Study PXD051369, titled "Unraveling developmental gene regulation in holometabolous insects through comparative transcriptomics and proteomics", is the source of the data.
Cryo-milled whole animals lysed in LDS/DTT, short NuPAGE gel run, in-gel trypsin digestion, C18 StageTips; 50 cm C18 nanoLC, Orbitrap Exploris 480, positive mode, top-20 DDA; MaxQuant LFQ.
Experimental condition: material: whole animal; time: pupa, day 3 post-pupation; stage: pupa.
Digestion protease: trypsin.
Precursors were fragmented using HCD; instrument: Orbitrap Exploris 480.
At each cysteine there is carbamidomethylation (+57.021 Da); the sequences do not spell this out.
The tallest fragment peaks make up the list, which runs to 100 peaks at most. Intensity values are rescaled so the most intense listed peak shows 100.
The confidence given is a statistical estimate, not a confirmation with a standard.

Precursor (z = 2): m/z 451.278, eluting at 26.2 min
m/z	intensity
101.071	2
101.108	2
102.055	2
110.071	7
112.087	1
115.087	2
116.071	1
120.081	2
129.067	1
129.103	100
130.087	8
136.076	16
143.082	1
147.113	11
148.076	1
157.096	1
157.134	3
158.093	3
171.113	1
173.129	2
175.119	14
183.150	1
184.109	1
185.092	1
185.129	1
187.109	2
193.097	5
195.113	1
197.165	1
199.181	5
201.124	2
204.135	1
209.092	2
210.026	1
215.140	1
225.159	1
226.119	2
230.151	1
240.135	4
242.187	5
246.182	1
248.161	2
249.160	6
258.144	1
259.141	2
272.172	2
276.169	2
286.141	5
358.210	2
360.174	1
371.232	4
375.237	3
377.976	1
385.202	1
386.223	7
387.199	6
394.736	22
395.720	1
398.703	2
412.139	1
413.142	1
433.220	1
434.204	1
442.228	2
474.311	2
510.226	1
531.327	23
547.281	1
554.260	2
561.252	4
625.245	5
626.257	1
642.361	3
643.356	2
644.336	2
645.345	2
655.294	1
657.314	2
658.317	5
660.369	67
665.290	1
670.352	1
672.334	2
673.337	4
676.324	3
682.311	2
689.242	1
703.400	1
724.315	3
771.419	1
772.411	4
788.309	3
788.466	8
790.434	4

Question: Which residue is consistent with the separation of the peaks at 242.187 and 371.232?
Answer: Spacing 129.045 -> glutamate (E), residue mass 129.043.

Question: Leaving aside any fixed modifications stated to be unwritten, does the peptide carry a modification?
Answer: The answer is no.

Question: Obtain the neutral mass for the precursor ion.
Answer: 900.541 Da, from (m/z − 1.00728) × 2.

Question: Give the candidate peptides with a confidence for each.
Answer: IKEGVVTR
Conf.: 99%

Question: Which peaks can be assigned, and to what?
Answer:
660.369: y6
531.327: y5
394.736: y7++
175.119: y1
788.466: y7
386.223: y7-NH3++
242.187: b2
286.141: int EGV
371.232: b3
375.237: y3
642.361: y6-H2O
158.093: y1-NH3
259.141: y2-NH3
101.108: imm K
276.169: y2
102.055: imm E
474.311: y4
358.210: y3-NH3
112.087: imm R-NH3
225.159: b2-NH3

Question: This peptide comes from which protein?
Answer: NADP-dependent oxidoreductase domain-containing protein (A0A8R1WGC2), residues 66 to 73 (shared; other genes: 1).

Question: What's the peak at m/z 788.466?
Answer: The peak at m/z 788.466 is y7: the last 7 residues (KEGVVTR), charge 1+.